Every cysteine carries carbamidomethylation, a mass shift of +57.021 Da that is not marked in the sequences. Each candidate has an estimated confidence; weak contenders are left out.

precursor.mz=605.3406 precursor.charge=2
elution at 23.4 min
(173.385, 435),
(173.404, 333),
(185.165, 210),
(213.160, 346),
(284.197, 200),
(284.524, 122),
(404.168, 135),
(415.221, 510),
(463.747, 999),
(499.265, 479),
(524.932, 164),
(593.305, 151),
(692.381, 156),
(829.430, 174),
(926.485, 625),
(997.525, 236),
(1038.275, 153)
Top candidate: VIAPHVGGAFGGK
Confidence in the match: 0.90
Error: +0.0 ppm
Share of listed intensity explained: 72%
Measured neutral mass: 1208.667 Da
Order taken from the database: V1-I2, H5-V6, G7-K13
Assigned peaks: 593.305 is y(7), 829.430 is y(9), 415.221 is y(9)^2, 926.485 is y(10), 463.747 is y(10)^2, 997.525 is y(11), 499.265 is y(11)^2, 213.160 is b(2), 284.197 is b(3), 185.165 is a(2)

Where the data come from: Species of origin: Ferrimicrobium acidiphilum DSM 19497. The protease used was trypsin. Instrument used: Orbitrap Fusion. Fragmentation used: HCD.